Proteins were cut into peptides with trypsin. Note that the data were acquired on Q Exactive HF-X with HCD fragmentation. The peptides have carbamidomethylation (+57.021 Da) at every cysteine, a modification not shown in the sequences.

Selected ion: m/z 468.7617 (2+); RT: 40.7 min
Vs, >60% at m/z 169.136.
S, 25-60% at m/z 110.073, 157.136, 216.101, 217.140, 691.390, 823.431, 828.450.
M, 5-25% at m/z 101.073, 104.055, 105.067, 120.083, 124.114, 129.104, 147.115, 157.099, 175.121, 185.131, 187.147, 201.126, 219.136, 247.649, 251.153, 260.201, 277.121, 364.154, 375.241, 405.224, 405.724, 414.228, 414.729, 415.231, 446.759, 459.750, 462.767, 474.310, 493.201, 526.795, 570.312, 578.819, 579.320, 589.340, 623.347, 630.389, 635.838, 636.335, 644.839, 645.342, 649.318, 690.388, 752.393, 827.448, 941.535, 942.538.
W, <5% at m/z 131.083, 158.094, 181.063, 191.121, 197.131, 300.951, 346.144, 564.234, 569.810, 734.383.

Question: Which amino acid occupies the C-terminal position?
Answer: Lysine [K].

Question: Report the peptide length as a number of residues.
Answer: The peptide is 8 residues long.

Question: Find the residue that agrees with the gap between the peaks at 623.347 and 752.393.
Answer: Between the peaks lies a gap of 129.046, matching glutamate (E), for which the residue mass is 129.043.

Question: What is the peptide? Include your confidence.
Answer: IAESFEIK
Confidence: 0.99

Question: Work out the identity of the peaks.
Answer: 120.083 -> imm. F | 129.104 -> y(1)-H2O | 147.115 -> y(1) | 157.136 -> a(2) | 185.131 -> b(2) | 260.201 -> y(2) | 346.144 -> int(ESF-H2O) | 364.154 -> int(ESF) | 493.201 -> int(ESFE) | 623.347 -> y(5) | 734.383 -> y(6)-H2O | 752.393 -> y(6) | 823.431 -> y(7)

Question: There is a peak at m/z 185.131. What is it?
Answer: The ion at m/z 185.131 is b(2), corresponding to the first 2 residues (IA), charge 1+.

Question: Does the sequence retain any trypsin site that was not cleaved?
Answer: No missed cleavages.

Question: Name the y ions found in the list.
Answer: y1, y2, y5, y6 and y7.

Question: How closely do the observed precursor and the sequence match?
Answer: The mass error is +13.3 ppm, as the calculated m/z is 468.7555.